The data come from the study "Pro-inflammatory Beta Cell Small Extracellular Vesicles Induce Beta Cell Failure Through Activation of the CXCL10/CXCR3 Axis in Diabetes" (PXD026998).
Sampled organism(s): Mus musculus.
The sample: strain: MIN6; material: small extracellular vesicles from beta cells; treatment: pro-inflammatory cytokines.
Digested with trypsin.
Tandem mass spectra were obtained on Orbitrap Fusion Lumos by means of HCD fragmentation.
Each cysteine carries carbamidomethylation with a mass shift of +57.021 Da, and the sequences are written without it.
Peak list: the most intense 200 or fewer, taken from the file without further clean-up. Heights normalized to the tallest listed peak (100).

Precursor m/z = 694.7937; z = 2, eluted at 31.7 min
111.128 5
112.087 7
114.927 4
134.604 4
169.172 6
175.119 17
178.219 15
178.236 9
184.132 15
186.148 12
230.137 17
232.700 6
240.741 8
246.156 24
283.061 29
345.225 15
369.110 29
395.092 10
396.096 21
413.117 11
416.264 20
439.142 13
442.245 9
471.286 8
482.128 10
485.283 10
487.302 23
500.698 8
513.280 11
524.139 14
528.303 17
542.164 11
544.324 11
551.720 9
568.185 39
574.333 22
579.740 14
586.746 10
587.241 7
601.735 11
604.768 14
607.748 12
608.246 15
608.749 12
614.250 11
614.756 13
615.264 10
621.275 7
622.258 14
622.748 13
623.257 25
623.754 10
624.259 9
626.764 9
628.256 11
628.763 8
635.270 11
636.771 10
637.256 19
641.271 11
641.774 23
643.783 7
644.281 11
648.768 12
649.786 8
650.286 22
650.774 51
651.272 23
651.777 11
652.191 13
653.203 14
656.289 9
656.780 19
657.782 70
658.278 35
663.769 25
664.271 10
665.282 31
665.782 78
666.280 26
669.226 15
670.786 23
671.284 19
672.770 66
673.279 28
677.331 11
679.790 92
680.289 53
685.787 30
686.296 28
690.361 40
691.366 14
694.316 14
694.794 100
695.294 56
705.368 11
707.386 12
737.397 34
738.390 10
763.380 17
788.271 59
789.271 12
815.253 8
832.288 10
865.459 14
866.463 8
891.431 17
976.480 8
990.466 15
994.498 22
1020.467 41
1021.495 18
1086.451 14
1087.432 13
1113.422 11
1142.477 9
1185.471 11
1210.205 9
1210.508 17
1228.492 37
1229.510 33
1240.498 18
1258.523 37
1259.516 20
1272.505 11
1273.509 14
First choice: no confident match